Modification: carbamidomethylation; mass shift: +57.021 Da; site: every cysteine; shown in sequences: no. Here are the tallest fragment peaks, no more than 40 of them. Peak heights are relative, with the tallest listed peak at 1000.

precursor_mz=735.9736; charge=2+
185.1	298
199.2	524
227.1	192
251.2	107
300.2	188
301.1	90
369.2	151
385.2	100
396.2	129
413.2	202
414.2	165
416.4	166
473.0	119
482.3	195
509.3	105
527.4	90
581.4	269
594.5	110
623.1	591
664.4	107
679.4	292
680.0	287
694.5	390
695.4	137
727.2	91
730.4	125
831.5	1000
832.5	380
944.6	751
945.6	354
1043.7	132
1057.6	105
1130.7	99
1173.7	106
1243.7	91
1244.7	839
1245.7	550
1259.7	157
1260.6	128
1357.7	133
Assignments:
185.1  y(1)
199.2  a(2)
227.1  b(2)
369.2  y(3)
416.4  y(7)(2+)
473.0  y(8)(2+)
482.3  y(4)
509.3  b(6)-H2O
527.4  b(6)
581.4  y(5)
594.5  y(11)(2+)
623.1  y(12)(2+)
679.4  y(13)(2+)
694.5  y(6)
695.4  y(6)+i
727.2  precursor-H2O(2+)
831.5  y(7)
832.5  y(7)+i
944.6  y(8)
945.6  y(8)+i
1043.7  y(9)
1130.7  y(10)
1173.7  b(12)
1244.7  y(12)
1245.7  y(12)+i
1357.7  y(13)
What it could be: {"ILGGSVLHLVLALR[Label:13C(6)15N(4)]": 0.99}
PTMs: a heavy SILAC label on R14; Elemental formula: C62[13C]6H121N15[15N]4O16; Mass error: +0.3 ppm; Backbone bonds with an ion: 13 of 13; Protein match: Ubiquitin-like protein NEDD8 (NEDD8, Q15843); Residues: 61-74; Taxon: Homo sapiens

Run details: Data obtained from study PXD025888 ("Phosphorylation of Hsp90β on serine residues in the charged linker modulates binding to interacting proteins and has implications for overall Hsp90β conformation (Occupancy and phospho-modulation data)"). The sample was prepared from Homo sapiens. MS instrument: Orbitrap Fusion. Fragment tolerance: 0.5 m/z.